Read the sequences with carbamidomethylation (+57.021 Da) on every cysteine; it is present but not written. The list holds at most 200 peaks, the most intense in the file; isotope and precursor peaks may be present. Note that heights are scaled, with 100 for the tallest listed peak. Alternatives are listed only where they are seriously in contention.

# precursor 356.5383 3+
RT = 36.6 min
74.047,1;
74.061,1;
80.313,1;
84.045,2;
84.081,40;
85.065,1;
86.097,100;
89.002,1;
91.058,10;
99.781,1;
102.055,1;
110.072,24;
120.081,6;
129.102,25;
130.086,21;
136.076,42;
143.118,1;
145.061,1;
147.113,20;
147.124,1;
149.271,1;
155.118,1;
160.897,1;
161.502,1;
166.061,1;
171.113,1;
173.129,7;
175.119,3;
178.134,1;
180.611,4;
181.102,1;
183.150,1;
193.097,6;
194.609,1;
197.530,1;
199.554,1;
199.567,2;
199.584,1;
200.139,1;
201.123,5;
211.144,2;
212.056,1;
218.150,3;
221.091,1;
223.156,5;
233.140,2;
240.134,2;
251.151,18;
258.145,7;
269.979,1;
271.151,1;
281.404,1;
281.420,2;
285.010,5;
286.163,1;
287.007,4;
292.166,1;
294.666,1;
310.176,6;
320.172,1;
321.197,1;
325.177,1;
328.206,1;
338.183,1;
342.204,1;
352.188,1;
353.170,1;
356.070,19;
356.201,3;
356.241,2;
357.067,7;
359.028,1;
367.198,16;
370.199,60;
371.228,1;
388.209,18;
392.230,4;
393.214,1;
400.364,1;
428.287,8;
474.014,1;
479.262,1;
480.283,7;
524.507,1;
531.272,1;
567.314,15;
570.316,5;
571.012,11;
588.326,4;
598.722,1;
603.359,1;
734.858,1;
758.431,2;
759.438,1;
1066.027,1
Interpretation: HLHLSLGYK
Posterior probability: 0.99
Other contenders: none
PTMs: none
Theoretical neutral mass: 1066.5924 Da
Error: +0.7 ppm
Source protein: Leukotriene A4 hydrolase (M01 family) (G4M023)
Position in protein: 338-346
Measured neutral mass: 1066.593 Da
Peaks accounted for: 147.113: y_1 +K; 74.061: y_1(2+); 310.176: y_2 +Y; 367.198: y_3 +G; 480.283: y_4 +L; 567.314: y_5 +S; 251.151: b_2 +HL; 388.209: b_3 +H; 194.609: b_3(2+); 588.326: b_5 +LS; 294.666: b_5(2+); 758.431: b_7 +LG; 129.102: y_1-H2O; 130.086: y_1-NH3; 292.166: y_2-H2O; 233.140: b_2-H2O; 370.199: b_3-H2O; 570.316: b_5-H2O; 342.204: b_6-H2O(2+); 223.156: a_2; 143.118: LG-CO internal; 171.113: LG internal; 173.129: LS-CO internal; 193.097: GY-CO internal; 201.123: LS internal; 221.091: GY internal; 240.134: SLG-H2O internal; 258.145: SLG internal; 320.172: HLS-H2O internal; 338.183: HLS internal; 371.228: LSLG internal; 84.081: K-NH3 immonium; 86.097: L/I immonium; 110.072: H immonium; 136.076: Y immonium; 759.438: b_7 iso1

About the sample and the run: This one is from Schistosoma mansoni. Experimental condition: material: esophageal fragment; time: adult, 45 days after mouse infection. Cleavage enzyme: trypsin.